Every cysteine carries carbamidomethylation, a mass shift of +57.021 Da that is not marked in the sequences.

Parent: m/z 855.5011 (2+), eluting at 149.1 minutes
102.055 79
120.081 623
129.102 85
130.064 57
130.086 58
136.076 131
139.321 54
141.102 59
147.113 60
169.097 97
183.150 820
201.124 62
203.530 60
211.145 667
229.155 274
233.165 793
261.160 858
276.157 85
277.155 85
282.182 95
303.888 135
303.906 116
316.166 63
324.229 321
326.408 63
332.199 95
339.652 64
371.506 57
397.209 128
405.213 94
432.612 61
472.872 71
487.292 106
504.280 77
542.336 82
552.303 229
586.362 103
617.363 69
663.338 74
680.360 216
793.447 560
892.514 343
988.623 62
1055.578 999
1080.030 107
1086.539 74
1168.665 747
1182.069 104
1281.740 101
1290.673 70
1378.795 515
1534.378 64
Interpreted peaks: y1 = 147.113; y2 = 276.157; y4 = 552.303; y5 = 680.360; y6 = 793.447; y7 = 892.514; y8 = 1055.578; y9 = 1168.665; y10 = 1281.740; y11 = 1378.795; b2 = 261.160; b3 = 332.199; b5 = 542.336; y1-H2O = 129.102; y1-NH3 = 130.086; y5-NH3 = 663.338; a2 = 233.165; internal AP-CO = 141.102; internal AP = 169.097; internal PI-CO = 183.150; internal PI = 211.145; internal IY = 277.155; internal API = 282.182; internal FAP = 316.166; internal PII = 324.229; internal LQY = 405.213; internal PIIY = 487.292; internal YVLQ = 504.280; internal PIIYV = 586.362; imm E = 102.055; imm F = 120.081; imm Y = 136.076
Ranking:
1. LFAPIIYVLQYLEK (99%)
Formula: C86H132N16O20; Calculated mass: 1708.9804 Da; Precursor mass error: +4.2 ppm; Order not fixed by the main ion series: L1-F2, Y11-L12

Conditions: Organism(s): Homo sapiens. Fragmentation: HCD.